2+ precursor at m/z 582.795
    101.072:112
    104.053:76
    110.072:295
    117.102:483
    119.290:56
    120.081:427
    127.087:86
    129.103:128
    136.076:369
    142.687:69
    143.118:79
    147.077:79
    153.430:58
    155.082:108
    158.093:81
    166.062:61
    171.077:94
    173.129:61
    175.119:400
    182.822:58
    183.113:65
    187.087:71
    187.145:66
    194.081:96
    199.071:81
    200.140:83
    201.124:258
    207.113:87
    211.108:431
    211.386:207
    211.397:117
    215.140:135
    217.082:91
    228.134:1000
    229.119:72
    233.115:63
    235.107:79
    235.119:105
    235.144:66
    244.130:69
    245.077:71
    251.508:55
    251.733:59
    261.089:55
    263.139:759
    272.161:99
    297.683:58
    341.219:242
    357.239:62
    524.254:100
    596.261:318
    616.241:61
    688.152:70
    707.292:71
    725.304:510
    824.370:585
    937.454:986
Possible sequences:
1. VQLVENFC[+57.0215]R - 99%
Mods: carbamidomethylation on C8
Calculated monoisotopic mass: 1163.5757 Da
Cleavages seen: 5 of 8
Protein: Prothrombin (F2, P00734)
Termini: one end was not made by the enzyme
Residues whose order the peaks leave open: V1-Q2, N6-C8
Ions assigned: b2 (228.134) | y7 (937.454) | y6 (824.370) | y5 (725.304) | b2-NH3 (211.108) | immonium F (120.081) | y1 (175.119) | y4 (596.261) | internal VE-CO (201.124) | b3 (341.219) | immonium Q (101.072) | y8-H2O 2+ (524.254) | a2 (200.140) | y1-NH3 (158.093) | internal VE (229.119) | y5-H2O (707.292)

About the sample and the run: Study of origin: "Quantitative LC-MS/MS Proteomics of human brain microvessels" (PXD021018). This one is from Homo sapiens. Experimental condition: material: brain microvessels; extract: tryptic peptides (FASP). Cleaved with trypsin. Fragmentation by HCD; spectra measured on Q Exactive HF.